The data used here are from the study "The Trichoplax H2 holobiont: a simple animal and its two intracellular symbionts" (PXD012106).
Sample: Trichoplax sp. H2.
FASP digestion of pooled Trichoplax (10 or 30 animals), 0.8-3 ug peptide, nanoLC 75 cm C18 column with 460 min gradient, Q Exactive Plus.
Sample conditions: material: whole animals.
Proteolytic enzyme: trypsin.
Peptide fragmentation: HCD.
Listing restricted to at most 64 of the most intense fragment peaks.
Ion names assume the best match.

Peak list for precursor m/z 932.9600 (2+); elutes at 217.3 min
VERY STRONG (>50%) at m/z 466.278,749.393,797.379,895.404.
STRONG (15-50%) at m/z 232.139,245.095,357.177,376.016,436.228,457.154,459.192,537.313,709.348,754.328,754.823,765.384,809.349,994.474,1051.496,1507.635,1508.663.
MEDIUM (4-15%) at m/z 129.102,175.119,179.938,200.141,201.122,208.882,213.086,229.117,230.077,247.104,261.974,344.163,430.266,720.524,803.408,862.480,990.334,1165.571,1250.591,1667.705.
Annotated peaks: 175.119: y1, 466.278: y4, 537.313: y5, 749.393: y7, 862.480: y8, 1250.591: y12, 797.379: y15 2+, 765.384: y15-CH4SO 2+, 344.163: int PM(ox)V, 459.192: int PM(ox)VD
Possible identities:
1) ASIPM(ox)VDTGDIPDAPPPR (high, 90%)
Monoisotopic mass: 1863.9037 Da | Matched intensity: 41% | Order taken from the database: A1-I3, P4-V6, D7-D10, P12-D13
Another precursor seems to contribute: IDQPDEDGVGELC(cam)GFGR [z=2] - 229.117: b2, 232.139: y2, 357.177: b3, 436.228: y4, 709.348: y6, 895.404: y8, 994.474: y9, 1051.496: y10, 1507.635: y14